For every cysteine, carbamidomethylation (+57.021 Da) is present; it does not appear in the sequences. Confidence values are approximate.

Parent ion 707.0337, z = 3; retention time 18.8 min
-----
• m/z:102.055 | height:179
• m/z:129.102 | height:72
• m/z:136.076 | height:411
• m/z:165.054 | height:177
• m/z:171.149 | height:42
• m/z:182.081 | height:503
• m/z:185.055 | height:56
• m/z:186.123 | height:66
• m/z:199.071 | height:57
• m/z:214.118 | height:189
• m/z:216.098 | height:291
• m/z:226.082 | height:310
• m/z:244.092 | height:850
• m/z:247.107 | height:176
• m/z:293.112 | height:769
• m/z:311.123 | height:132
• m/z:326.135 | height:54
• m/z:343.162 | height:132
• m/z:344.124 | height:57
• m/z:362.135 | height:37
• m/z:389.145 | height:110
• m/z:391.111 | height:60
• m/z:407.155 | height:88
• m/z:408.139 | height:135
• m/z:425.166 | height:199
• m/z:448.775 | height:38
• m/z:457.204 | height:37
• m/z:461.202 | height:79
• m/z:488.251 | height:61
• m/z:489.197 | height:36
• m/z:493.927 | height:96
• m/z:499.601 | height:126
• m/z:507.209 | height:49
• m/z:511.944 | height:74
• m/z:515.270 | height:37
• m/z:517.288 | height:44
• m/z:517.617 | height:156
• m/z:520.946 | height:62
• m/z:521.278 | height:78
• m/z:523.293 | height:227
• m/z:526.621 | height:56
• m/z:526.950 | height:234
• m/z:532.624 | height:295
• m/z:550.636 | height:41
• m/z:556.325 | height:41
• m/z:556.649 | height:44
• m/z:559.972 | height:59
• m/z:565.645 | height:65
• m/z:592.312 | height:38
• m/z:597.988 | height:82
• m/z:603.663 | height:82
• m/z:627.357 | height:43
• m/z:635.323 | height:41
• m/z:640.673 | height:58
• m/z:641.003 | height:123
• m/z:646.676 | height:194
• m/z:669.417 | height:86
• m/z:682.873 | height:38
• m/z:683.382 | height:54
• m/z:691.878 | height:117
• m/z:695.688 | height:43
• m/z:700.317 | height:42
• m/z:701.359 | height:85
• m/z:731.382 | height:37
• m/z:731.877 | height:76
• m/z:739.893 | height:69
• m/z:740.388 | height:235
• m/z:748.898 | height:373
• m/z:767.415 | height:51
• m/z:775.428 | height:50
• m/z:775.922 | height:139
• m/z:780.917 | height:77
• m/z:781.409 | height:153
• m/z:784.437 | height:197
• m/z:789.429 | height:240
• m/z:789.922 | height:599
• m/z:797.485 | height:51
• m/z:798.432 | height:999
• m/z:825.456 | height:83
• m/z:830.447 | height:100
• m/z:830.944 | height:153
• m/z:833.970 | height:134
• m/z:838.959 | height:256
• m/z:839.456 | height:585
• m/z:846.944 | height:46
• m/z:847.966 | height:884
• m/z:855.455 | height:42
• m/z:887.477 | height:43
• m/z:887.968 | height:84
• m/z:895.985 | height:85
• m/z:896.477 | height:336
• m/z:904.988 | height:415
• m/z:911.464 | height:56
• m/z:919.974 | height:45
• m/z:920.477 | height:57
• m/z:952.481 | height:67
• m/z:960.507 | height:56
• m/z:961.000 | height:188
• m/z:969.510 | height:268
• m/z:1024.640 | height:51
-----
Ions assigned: 182.081 y1 | 311.123 y2 | 425.166 y3 | 669.417 b5 | 448.775 b7^2 | 1024.640 b8 | 627.357 b10^2 | 691.878 b11^2 | 748.898 b12^2 | 798.432 b13^2 | 847.966 b14^2 | 904.988 b15^2 | 969.510 b16^2 | 293.112 y2-H2O | 407.155 y3-H2O | 408.139 y3-NH3 | 507.209 y4-NH3 | 682.873 b11-H2O^2 | 739.893 b12-H2O^2 | 740.388 b12-NH3^2 | 789.429 b13-H2O^2 | 789.922 b13-NH3^2 | 838.959 b14-H2O^2 | 839.456 b14-NH3^2 | 895.985 b15-H2O^2 | 896.477 b15-NH3^2 | 960.507 b16-H2O^2 | 961.000 b16-NH3^2 | 701.359 p-NH3^3 | 186.123 int NV-CO | 214.118 int NV | 216.098 int NE-CO | 226.082 int NE-H2O | 244.092 int NE | 343.162 int ENV | 457.204 int NENV | 102.055 Imm-E | 136.076 Imm-Y
Rank 1: QKRQKQVKDNENVVNEY
ID confidence: firm, 99%
Modifications: none
Calculated monoisotopic mass: 2118.0818 Da
Error: -1.2 ppm
Explained intensity: 66%
Cleavages seen: 10 of 16
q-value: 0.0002
From protein: Fibrinogen beta chain (FGB, P02675)
Residues the ladder does not order: Q1-K5, Q6-V7, D9-N10

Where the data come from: Species of origin: Homo sapiens. The sample: material: prefrontal cortex, sarkosyl-insoluble filament extract; clinical group: FTLD-TDP type C; extract: sarkosyl-insoluble, chymotrypsin digest; fraction: 1. enzyme=chymotrypsin. Which instrument and fragmentation? Q Exactive Plus and HCD.